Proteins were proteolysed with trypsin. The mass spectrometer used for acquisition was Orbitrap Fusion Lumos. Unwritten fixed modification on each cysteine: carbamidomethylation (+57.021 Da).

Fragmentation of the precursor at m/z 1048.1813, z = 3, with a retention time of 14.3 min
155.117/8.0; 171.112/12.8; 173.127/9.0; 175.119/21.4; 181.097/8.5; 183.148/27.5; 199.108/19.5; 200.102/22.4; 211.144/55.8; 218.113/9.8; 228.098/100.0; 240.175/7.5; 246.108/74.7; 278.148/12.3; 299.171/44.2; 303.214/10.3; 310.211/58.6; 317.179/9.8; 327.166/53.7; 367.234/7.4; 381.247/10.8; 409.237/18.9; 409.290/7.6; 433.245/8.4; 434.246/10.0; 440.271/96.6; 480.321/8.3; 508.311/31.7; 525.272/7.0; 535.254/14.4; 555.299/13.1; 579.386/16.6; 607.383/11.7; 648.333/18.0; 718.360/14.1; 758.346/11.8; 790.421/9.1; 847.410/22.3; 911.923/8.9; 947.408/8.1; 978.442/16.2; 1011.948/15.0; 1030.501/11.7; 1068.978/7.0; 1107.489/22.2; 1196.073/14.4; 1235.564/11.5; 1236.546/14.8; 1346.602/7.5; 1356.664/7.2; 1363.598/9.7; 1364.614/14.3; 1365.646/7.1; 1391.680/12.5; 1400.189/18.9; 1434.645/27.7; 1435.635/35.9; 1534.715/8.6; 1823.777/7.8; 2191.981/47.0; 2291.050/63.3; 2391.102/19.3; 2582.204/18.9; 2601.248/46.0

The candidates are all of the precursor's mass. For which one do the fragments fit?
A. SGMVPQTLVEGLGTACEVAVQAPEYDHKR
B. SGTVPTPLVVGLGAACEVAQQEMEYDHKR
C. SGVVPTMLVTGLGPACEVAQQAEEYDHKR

B fits best.

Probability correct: 0.99
Ion assignments: y1+ = 175.119, y2+ = 303.214, y3+ = 440.271, y4+ = 555.299, y4++ = 278.148, y5+ = 718.360, y6+ = 847.410, y7+ = 978.442, y8+ = 1107.489, y9+ = 1235.564, y10+ = 1363.598, y11+ = 1434.645, y15++ = 947.408, y19+ = 2191.981, y20+ = 2291.050, b3+ = 246.108, y12-H2O++ = 758.346, y23-H2O+ = 2582.204, b3-H2O+ = 228.098, b4-H2O+ = 327.166, b6-H2O+ = 525.272, a3+ = 218.113, int(GL) = 171.112, int(PT-H2O) = 181.097, int(PL-CO) = 183.148, int(PT) = 199.108, int(AQ) = 200.102, int(PL) = 211.144, int(VAQ) = 299.171, int(PLV) = 310.211, int(PTPLV) = 508.311, int(PLVVGL) = 579.386, int(PTPLVV) = 607.383